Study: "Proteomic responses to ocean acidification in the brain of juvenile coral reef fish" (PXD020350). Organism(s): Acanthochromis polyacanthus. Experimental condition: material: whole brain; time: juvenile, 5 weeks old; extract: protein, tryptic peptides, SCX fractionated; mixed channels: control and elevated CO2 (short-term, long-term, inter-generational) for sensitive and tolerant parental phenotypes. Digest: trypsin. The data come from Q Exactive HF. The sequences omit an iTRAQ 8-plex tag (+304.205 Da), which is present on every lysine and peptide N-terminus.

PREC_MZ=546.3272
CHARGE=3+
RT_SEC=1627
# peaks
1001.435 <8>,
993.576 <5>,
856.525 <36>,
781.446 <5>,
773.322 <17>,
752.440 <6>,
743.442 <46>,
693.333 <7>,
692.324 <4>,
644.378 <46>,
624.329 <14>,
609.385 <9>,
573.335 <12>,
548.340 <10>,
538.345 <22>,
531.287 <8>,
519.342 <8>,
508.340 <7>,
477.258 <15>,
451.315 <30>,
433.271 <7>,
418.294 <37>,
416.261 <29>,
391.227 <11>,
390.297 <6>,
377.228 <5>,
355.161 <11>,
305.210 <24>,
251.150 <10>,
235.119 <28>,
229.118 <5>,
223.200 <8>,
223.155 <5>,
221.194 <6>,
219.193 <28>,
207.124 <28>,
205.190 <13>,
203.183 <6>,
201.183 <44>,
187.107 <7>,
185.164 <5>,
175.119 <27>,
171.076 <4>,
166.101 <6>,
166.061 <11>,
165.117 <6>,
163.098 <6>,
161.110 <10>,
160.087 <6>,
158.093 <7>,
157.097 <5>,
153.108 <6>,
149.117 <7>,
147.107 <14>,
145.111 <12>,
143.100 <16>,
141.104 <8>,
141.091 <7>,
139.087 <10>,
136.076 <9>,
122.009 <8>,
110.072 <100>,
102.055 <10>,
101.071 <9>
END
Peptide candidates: {"LEPHLVLDQLR": 0.99}
Modified residues: only the fixed ones
Explained intensity: 44%
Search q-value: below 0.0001
Neutral mass: 1635.960 Da
Labelled peaks: {"Q immonium": 101.071, "E immonium": 102.055, "H immonium": 110.072, "y1-NH3": 158.093, "y1": 175.119, "whole tag": 305.210, "a1": 390.297, "b4²⁺": 391.227, "y3": 416.261, "b1": 418.294, "a2": 519.342, "y4": 531.287, "y5": 644.378, "y6": 743.442, "b4": 781.446, "y7": 856.525, "y8": 993.576}